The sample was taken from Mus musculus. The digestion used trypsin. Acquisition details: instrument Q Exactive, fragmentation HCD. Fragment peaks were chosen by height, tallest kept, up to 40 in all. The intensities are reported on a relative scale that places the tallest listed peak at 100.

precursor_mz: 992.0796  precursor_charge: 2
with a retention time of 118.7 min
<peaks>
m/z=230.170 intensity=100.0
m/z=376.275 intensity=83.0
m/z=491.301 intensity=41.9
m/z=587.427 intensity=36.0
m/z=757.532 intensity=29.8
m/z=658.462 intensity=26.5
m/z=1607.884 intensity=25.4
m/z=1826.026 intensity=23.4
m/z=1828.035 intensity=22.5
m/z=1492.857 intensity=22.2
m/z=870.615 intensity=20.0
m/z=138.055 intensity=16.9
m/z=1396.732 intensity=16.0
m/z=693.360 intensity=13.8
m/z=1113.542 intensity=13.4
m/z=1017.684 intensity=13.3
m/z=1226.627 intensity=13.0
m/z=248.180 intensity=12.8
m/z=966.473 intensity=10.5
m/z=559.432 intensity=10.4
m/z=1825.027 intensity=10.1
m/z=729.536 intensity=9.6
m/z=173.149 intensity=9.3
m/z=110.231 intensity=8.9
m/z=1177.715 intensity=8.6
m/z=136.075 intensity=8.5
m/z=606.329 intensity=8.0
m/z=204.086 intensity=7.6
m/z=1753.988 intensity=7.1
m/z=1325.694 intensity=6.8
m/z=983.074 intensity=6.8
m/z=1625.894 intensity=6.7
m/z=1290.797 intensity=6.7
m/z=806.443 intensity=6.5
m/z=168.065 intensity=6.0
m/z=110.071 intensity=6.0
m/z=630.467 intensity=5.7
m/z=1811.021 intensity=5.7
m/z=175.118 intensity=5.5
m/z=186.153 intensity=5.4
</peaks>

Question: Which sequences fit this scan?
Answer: [TMT6plex]-K[TMT6plex]AVLFC[Carbamidomethyl]LSDDK[TMT6plex]
Probability: 0.99

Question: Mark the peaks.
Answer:
  230.170 cleaved tag
  376.275 y1
  491.301 y2
  559.432 a1
  587.427 b1
  606.329 y3
  630.467 a2
  658.462 b2
  693.360 y4
  729.536 a3
  757.532 b3
  806.443 y5
  870.615 b4
  966.473 y6
  983.074 precursor-H2O++
  1017.684 b5
  1113.542 y7
  1177.715 b6
  1226.627 y8
  1290.797 b7
  1325.694 y9
  1396.732 y10
  1492.857 b9
  1607.884 b10

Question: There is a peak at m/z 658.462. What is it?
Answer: That's b2 at m/z 658.462, in other words the first 2 residues (KA), charge 1+.

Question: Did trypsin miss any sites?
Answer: 1, on the C-terminal side of K1.